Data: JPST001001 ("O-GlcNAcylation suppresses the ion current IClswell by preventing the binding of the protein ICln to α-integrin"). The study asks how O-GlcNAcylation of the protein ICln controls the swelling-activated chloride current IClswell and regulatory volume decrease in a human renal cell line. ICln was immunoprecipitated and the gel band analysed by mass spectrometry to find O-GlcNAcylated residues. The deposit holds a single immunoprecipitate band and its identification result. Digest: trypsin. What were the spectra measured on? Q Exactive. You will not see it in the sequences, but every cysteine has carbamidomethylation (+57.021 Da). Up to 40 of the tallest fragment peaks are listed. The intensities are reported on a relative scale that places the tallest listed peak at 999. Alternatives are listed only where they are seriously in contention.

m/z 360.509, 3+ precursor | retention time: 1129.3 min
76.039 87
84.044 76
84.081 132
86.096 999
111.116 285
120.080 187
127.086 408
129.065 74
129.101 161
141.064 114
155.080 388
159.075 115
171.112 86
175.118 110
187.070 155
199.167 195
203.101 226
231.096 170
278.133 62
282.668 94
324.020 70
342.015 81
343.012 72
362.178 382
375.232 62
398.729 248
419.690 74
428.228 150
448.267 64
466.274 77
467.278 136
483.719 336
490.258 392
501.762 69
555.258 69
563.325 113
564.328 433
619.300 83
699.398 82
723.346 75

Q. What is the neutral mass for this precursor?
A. Evaluating 3 × (m/z − 1.00728) gives 1078.505 Da.

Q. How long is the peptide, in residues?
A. Its length is 10 residues.

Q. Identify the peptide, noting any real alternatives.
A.
1. LGADPAHQDR, probability 0.99

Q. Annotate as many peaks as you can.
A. Imm-Q-NH3 at 84.044, Imm-L/I at 86.096, b2 at 171.112, y1 at 175.118, y4^2 at 278.133, y6^2 at 362.178, y7^2 at 419.690, y9^2 at 483.719, y4 at 555.258, y6 at 723.346

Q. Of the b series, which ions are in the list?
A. b2.

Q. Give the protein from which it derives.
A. NF-kappa-B inhibitor-like protein 1 (NFKBIL1, Q9UBC1), residues 87 to 96.

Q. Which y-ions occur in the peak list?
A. y1, y4, y6, y7 and y9.